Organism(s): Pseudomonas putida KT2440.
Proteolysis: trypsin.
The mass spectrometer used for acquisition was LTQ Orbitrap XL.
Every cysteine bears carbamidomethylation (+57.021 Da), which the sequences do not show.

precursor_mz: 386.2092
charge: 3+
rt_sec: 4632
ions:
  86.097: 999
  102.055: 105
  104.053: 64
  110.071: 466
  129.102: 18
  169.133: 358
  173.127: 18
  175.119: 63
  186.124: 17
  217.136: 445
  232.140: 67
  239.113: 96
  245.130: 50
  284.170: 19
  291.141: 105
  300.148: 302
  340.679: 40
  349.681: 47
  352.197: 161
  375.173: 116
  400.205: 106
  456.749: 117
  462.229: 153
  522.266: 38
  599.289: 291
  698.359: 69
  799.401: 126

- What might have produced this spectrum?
  IMLTVHTEGR (99%)

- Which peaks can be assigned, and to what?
  - imm. L/I, 86.097
- imm. E, 102.055
- imm. M, 104.053
- imm. H, 110.071
- y1, 175.119
- a2, 217.136
- y2, 232.140
- internal-HT, 239.113
- b2, 245.130
- y5-H2O^2+, 291.141
- y5^2+, 300.148
- y6-H2O^2+, 340.679
- y6^2+, 349.681
- y7^2+, 400.205
- y8^2+, 456.749
- y4, 462.229
- y9^2+, 522.266
- y5, 599.289
- y6, 698.359
- y7, 799.401